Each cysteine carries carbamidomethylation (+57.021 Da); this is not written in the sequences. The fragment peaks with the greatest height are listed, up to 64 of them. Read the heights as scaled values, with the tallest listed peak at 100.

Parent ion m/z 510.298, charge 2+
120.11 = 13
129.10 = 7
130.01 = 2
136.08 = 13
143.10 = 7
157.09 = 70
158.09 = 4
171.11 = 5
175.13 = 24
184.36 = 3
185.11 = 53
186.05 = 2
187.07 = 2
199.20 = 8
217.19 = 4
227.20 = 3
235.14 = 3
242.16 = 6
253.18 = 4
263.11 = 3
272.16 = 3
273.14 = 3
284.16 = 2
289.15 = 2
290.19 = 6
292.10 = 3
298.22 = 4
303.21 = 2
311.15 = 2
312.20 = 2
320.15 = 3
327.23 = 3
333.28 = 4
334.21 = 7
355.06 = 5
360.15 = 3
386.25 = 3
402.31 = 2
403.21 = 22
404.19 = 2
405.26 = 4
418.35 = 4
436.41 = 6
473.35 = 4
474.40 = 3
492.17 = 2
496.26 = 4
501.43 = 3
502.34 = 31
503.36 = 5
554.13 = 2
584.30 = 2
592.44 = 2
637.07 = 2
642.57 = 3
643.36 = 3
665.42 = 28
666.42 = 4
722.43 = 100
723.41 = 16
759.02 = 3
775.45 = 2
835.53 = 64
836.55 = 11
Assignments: 136.08: Imm-Y, 157.09: a2, 175.13: y1, 185.11: b2, 272.16: y2-H2O, 290.19: y2, 298.22: b3, 327.23: a4, 386.25: y3-NH3, 403.21: y3, 404.19: y3 13C, 502.34: y4, 503.36: y4 13C, 665.42: y5, 666.42: y5 13C, 722.43: y6, 723.41: y6 13C, 835.53: y7, 836.55: y7 13C
Sequence: ALLGYVLDR (prob. 99%)
Mods: none
Molecular formula: C47H78N12O13
Intensity explained: 74%
Precursor neutral mass: 1018.581 Da
Order not fixed by the main ion series: A1-L2

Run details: Species listed for the study: Rhizobium sp. Leaf68 and Sphingomonas sp. Leaf257. Two leaf commensal bacteria, Sphingomonas Leaf257 and Rhizobium Leaf68, were recovered from Arabidopsis phyllosphere after mono- or co-colonization and their proteomes compared. Growth on agar served as a reference to in planta conditions. The aim was to test whether co-occurrence shifts proteome allocation. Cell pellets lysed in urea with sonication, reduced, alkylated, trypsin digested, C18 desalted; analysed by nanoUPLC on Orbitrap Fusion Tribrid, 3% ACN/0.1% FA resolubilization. Proteins were subjected to digestion with trypsin. Mass spectrometer Orbitrap Fusion, fragmentation HCD. Fragment m/z values are accurate only to about 0.5.